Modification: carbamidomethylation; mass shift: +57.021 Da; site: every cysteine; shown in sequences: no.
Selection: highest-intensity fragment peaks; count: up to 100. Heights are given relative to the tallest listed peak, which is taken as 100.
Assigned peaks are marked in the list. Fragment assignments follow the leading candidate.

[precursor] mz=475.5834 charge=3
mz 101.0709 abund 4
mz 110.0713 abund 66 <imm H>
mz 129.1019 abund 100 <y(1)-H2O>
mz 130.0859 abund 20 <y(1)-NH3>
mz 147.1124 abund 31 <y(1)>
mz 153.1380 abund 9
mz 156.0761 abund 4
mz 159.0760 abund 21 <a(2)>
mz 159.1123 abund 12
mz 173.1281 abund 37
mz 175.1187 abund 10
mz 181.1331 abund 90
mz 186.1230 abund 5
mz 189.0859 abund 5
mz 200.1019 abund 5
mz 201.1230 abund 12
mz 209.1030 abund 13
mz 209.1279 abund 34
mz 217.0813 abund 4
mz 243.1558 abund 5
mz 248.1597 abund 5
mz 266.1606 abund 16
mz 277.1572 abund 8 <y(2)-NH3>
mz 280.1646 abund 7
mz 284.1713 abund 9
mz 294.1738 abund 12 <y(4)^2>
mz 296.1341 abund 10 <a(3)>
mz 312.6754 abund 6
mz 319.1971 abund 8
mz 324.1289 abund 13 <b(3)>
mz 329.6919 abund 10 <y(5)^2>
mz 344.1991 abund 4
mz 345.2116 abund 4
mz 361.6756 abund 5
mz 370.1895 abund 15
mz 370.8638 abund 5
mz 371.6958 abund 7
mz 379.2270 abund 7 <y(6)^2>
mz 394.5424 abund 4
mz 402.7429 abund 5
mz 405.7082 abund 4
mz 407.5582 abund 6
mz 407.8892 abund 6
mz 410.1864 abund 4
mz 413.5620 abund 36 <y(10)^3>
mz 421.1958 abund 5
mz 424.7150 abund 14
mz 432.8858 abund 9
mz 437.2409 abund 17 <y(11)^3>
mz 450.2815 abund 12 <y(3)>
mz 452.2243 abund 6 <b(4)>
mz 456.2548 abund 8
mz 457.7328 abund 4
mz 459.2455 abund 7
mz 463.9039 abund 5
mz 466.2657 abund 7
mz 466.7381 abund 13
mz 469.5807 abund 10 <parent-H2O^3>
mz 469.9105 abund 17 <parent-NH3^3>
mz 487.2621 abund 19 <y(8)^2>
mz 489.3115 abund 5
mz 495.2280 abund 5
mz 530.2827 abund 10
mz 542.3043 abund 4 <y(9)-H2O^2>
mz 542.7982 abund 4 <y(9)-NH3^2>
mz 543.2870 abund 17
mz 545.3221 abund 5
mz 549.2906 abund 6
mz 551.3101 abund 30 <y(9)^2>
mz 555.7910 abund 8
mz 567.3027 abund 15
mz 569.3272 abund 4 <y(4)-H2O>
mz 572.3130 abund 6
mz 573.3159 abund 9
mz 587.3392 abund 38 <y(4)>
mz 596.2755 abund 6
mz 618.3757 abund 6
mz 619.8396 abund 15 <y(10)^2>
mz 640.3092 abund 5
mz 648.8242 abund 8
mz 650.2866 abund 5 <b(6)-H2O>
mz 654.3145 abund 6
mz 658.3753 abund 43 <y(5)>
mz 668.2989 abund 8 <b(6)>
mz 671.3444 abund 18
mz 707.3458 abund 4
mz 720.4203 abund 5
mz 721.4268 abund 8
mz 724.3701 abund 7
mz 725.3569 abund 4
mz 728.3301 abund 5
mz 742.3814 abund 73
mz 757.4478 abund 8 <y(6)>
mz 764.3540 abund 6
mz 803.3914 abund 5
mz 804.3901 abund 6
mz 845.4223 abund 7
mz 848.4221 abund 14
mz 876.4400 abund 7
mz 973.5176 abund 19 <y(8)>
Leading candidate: DAHKSEVAHRFK
How sure: 99%
Close rivals: none close
Error: -2.6 ppm
Protein match: Albumin (ALB, P02768)
Position in protein: 25-36
Protein's organism: Homo sapiens
Measured neutral mass: 1423.728 Da

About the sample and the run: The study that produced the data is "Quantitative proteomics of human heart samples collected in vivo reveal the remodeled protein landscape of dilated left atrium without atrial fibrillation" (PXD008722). Sample source (organism): Homo sapiens. Experimental condition: material: right atrium biopsy; clinical group: mitral valve regurgitation; fraction: 12. Proteolysis: trypsin. MS instrument: Q Exactive | fragmentation: HCD.